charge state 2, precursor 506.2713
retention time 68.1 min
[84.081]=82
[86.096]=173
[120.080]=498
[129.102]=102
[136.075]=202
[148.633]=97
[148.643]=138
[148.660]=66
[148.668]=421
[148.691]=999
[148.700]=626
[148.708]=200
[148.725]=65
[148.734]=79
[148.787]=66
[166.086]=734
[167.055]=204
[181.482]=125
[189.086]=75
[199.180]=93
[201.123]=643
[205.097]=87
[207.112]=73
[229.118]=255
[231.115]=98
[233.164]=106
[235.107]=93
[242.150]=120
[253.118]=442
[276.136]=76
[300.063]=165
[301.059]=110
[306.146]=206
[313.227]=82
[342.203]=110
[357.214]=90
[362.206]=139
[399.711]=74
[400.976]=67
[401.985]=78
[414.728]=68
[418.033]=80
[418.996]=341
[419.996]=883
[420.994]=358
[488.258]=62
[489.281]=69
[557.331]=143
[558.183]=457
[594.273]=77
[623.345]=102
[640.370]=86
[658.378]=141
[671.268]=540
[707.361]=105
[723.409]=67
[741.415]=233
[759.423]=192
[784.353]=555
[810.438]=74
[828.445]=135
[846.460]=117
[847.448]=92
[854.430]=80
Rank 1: KLDSLTTSF 99%
Modifications: none
Molecular formula: C45H74N10O16
Calculated monoisotopic mass: 1010.5284 Da
Share of listed intensity explained: 24%
Backbone bonds with an ion: 5 of 8
Protein: Trifunctional enzyme subunit alpha, mitochondrial (HADHA, P40939)
Species: Homo sapiens
Measured neutral mass: 1010.528 Da
Termini: one end was not made by the enzyme
Order not shown by the fragments: K1-D3, S4-L5
Peaks accounted for: immonium K-NH3 84.081, immonium L/I 86.096, immonium F 120.080, y1 166.086, y2-H2O 235.107, y2 253.118, b3 357.214, b8-H2O++ 414.728, b5 557.331, b6-H2O 640.370, b6 658.378, b7-H2O 741.415, b7 759.423, b8-H2O 828.445, b8 846.460

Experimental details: Sample from Homo sapiens. Sample details: strain: HEK293T; material: cells; genotype: overexpression of FLAG-tagged LARS; extract: anti-FLAG affinity purification, in-gel digest of LARS band. Digestion enzyme: trypsin. The instrument was Orbitrap Eclipse.